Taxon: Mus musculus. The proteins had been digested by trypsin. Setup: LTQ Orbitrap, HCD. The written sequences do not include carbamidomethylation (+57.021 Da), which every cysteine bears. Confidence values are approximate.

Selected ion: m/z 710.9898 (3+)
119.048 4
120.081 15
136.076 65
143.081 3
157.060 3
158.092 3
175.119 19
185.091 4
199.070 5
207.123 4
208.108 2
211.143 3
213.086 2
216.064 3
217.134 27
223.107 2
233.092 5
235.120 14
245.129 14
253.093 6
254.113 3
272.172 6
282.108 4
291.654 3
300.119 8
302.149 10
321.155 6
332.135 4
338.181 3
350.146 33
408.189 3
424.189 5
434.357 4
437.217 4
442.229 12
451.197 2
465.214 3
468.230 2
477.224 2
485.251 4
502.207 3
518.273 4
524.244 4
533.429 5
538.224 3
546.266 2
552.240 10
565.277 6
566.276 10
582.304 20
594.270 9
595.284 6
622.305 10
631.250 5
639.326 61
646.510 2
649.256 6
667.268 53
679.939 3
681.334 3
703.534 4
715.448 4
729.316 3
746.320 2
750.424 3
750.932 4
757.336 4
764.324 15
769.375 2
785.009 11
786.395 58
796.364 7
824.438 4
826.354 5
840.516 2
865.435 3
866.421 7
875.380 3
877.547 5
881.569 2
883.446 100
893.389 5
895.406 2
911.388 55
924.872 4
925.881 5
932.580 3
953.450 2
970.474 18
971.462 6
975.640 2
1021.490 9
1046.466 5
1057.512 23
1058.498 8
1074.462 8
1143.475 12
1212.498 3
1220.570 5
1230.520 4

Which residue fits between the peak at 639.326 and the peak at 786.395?
Observed difference: 147.069. Matching residue: phenylalanine (F). Residue mass: 147.068.

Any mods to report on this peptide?
Yes, report acetylation on the N-terminus.

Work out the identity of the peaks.
y1 175.119
y2 338.181
y3 485.251
y4 582.304
y4++ 291.654
y5 639.326
y6 786.395
y7 883.446
y7++ 442.229
y8 970.474
y9 1057.512
y10 1220.570
b5 552.240
b6 667.268
b7 764.324
b8 911.388
b9 1074.462
y1-NH3 158.092
y2-NH3 321.155
y3-NH3 468.230
y4-NH3 565.277
y5-NH3 622.305
y6-NH3 769.375
y7-NH3 866.421
y8-NH3 953.450
y8-NH3++ 477.224
b2-H2O 199.070
b3-H2O 300.119
b6-H2O 649.256
b7-H2O 746.320
b8-H2O 893.389
b10-H2O 1143.475
b11-H2O 1230.520
a5 524.244
SP internal 185.091
PH-CO internal 207.123
DP internal 213.086
PF-CO internal 217.134
PH internal 235.120
PF internal 245.129
HD internal 253.093
PFG internal 302.149
PHD internal 350.146
PFY internal 408.189
TPHD internal 451.197
GPFY internal 465.214
PHDPF internal 594.270
PHDPFY internal 757.336
Imm-F 120.081
Imm-Y 136.076

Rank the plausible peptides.
(ac)-SSTPHDPFYSSPFGPFYR
Est. probability: 99%

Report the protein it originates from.
LIM domain-binding protein 2 (Ldb2, O55203), residues 2 to 19.